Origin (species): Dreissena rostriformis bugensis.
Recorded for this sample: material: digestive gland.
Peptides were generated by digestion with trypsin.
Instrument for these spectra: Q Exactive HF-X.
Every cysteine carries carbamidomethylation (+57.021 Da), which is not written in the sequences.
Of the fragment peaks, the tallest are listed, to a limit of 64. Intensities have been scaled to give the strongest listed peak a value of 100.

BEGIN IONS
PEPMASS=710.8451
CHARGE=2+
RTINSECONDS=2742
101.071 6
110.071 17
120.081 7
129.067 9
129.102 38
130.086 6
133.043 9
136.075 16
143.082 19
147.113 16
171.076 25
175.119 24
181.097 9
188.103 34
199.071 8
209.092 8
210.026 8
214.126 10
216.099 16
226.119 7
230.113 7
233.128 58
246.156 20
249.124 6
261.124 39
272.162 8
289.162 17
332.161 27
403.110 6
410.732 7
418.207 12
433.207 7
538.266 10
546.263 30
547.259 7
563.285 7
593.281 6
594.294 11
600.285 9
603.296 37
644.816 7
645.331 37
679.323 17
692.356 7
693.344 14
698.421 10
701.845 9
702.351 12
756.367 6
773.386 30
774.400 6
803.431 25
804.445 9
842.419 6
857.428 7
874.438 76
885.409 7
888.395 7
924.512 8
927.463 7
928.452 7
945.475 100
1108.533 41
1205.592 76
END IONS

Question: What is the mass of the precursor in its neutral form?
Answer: 1419.676 Da [(m/z − 1.00728) × 2].

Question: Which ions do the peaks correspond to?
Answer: 175.12 [y1]; 289.16 [y2]; 418.21 [y3]; 546.26 [y4]; 645.33 [y5]; 773.39 [y6]; 874.44 [y7]; 945.48 [y8]; 1108.53 [y9]; 1205.59 [y10]; 603.30 [y10++]; 216.10 [b2]; 756.37 [y6-NH3]; 927.46 [y8-H2O]; 928.45 [y8-NH3]; 594.29 [y10-H2O++]; 644.82 [y11-H2O++]; 199.07 [b2-NH3]; 188.10 [a2]; 701.85 [precursor-H2O++]; 230.11 [internal-TQ]; 233.13 [internal-PY-CO]; 261.12 [internal-PY]; 332.16 [internal-PYA]; 433.21 [internal-TPYA]; 101.07 [imm Q]; 136.08 [imm Y]; 702.35 [precursor-H2O++ iso1]

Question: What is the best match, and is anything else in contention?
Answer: {"NTPYATQVQENR": 0.99}

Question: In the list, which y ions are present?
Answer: y1, y2, y3, y4, y5, y6, y7, y8, y9 and y10.